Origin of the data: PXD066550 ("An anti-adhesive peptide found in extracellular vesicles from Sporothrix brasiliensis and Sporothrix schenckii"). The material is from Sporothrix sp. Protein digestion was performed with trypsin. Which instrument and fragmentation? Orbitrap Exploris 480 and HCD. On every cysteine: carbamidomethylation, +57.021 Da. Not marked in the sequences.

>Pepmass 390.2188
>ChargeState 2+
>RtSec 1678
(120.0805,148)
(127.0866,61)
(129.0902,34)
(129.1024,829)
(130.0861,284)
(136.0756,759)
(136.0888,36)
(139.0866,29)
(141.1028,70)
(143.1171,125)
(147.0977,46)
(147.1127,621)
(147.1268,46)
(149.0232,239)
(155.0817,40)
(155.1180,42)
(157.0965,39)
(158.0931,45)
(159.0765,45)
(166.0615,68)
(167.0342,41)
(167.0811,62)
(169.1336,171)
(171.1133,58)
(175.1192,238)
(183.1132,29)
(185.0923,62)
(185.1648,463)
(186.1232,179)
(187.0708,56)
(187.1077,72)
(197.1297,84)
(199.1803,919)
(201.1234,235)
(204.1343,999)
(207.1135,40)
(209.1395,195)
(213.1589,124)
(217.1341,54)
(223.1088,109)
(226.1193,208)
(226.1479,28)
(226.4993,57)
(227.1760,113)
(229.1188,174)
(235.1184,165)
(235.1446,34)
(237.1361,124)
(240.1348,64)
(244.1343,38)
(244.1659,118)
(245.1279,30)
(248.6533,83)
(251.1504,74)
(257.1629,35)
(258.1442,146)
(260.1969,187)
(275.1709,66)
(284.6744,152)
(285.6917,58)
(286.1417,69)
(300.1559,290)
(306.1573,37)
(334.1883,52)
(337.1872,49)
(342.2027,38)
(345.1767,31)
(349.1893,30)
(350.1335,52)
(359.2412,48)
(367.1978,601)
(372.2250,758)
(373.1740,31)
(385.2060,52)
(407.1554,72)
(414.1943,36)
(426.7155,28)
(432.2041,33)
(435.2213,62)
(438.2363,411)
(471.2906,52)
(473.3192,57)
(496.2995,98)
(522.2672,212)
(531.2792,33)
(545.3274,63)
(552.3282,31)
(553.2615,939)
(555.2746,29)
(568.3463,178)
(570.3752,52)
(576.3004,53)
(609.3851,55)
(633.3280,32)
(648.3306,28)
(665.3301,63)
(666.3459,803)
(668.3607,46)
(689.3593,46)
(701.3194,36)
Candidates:
- ILDAYGK - 99%
Modifications: none
Chemical formula: C36H58N8O11
Mass error: +0.7 ppm
Neutral mass: 778.423 Da
Stretches of unproven order: none
Assigned peaks: y1-18 (129.1024), y1-17 (130.0861), Imm-Y (136.0756), y1 (147.1127), internal-DA-28 (159.0765), y2-18 (186.1232), internal-DA (187.0708), y2-17 (187.1077), a2 (199.1803), internal-LD-28 (201.1234), y2 (204.1343), b2 (227.1760), internal-LD (229.1188), internal-LDA (300.1559), b3 (342.2027), y3-18 (349.1893), internal-DAY (350.1335), y3 (367.1978), internal-DAYG (407.1554), y4 (438.2363), y5 (553.2615), b5 (576.3004), b6 (633.3280), y6-18 (648.3306), y6 (666.3459)